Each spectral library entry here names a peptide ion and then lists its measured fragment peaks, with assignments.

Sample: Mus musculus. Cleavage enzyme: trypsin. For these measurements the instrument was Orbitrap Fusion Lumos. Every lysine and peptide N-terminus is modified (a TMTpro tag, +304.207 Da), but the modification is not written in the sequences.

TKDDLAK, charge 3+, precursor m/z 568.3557
1542.918;100, 1473.891;10, 1470.881;6, 1398.849;10, 1392.817;29,
1390.806;23, 1388.804;21, 1386.800;11, 1382.779;34, 1381.817;40,
1380.777;17, 1376.807;9, 1372.791;8, 1368.835;6, 1364.765;11,
1226.704;9, 1068.618;16 [b4], 981.611;22, 980.629;11, 979.606;7,
975.486;6, 975.009;6, 953.590;38 [b3], 940.642;11, 908.480;6,
891.501;9, 888.488;6, 865.493;14 [y5], 816.456;9, 798.473;6,
776.449;6, 771.462;43, 763.411;8, 762.461;6, 750.468;31 [y4],
745.276;6, 687.415;23, 635.441;20 [y3], 626.874;9 [b6²⁺], 583.399;9,
574.330;10, 562.350;6 [precursor-H2O³⁺], 559.827;9, 548.376;6, 522.357;12 [y2],
521.325;6, 455.716;6, 451.319;32 [y1], 434.258;7, 406.262;12 [b1],
388.287;15, 376.251;10, 376.161;7, 369.262;6, 345.224;6,
334.240;8, 322.240;58, 305.214;35 [whole tag], 233.179;15, 230.169;35,
201.097;13, 175.118;20, 112.087;15, 110.071;7
Match confidence: 99%

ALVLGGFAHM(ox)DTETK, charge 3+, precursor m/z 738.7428
2151.212;22, 1476.981;15, 1334.649;14, 1317.677;11, 1270.647;25,
1253.660;16, 1252.672;8, 1249.628;9, 1185.633;14, 1130.556;21,
1117.581;14 [y7-CH4SO], 1073.535;18, 1066.558;27, 1033.633;26 [b8], 980.520;15 [y6-CH4SO],
962.598;10 [b7], 945.477;33, 938.512;22, 917.481;9, 897.483;16 [y5],
881.485;18, 825.515;8, 816.433;30, 815.528;28 [b6], 810.452;96,
788.438;39, 782.456;13 [y4], 752.436;30, 746.510;8, 724.443;13,
713.400;22, 712.430;19, 707.407;63, 706.907;10, 701.487;15 [b4],
681.407;7 [y3], 679.377;28, 662.324;19, 622.355;14, 615.377;32,
598.387;12, 588.403;34 [b3], 564.403;32, 552.367;13 [y2], 505.272;18,
489.335;23 [b2], 481.755;9, 451.319;100 [y1], 441.243;21, 439.193;7,
433.272;8, 418.298;19, 390.302;7, 388.287;14, 376.251;20 [b1],
323.224;13, 305.214;33 [whole tag], 253.129;8, 235.118;7, 233.179;14,
230.169;30, 197.091;9, 120.080;18 [imm(F)], 110.071;87 [imm(H)]
Match confidence: 99%

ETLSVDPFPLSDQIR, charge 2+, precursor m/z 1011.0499
1864.970;10, 1860.959;9, 1859.966;3, 1846.952;1, 1842.936;2,
1791.924;1, 1716.892;2, 1587.835;3 [y14], 1502.755;2, 1486.796;2 [y13],
1373.706;4 [y12], 1314.675;2, 1215.609;1, 1193.637;2 [b8], 1187.604;3 [y10],
1072.577;100 [y9], 1070.655;1, 1054.565;2 [y9-H2O], 1042.559;2, 1002.539;7 [precursor-NH3²⁺],
1002.035;3 [precursor-H2O²⁺], 951.549;1, 949.515;21 [b6], 948.516;1, 898.466;1,
857.508;1, 834.490;3 [b5], 828.456;5 [y7], 816.477;2 [b5-H2O], 811.432;3 [y7-NH3],
801.486;1, 774.536;1, 735.419;7 [b4], 717.407;2 [b4-H2O], 707.425;2 [a4],
687.401;1, 654.344;2 [int. PLSDQI], 648.388;6 [b3], 620.394;2 [a3], 588.331;1,
541.260;3 [int. PLSDQ], 535.304;7 [b2], 531.288;1 [y4], 508.342;2, 487.299;2,
451.319;3, 434.257;11 [b1], 418.297;1, 416.261;14 [y3], 413.205;1 [int. PLSD],
406.262;6 [a1], 398.251;2 [y3-H2O], 390.304;1, 305.214;4 [whole tag], 253.129;3,
235.118;2, 233.180;2, 230.170;6, 183.149;1, 175.118;7 [y1],
158.092;1 [y1-NH3], 138.055;1, 120.081;1 [imm(F)], 110.071;1
Match confidence: 99%

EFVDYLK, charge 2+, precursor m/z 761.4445
1410.766;12, 1364.751;35, 1361.742;53, 1360.749;19, 1349.759;12,
1271.447;12, 1217.673;16, 1140.636;11, 1088.616;22, 1071.565;41 [b6],
958.478;48 [b5], 953.007;11, 930.490;17 [a5], 842.494;29 [y4], 795.420;100 [b4],
727.465;62 [y3], 680.394;25 [b3], 652.396;14 [a3], 646.793;10, 631.896;10,
627.594;10, 581.325;39 [b2], 564.404;26 [y2], 553.327;14 [a2], 451.319;94 [y1],
434.257;56 [b1], 406.261;14 [a1], 388.288;13, 323.223;15, 305.215;33 [whole tag],
293.002;10, 233.180;19, 230.170;42, 193.675;10, 170.238;9,
160.049;8, 158.513;8, 149.210;19, 149.199;11, 140.156;8,
136.076;12 [imm(Y)], 123.747;7, 117.433;7, 114.435;7, 113.024;5
Match confidence: 99%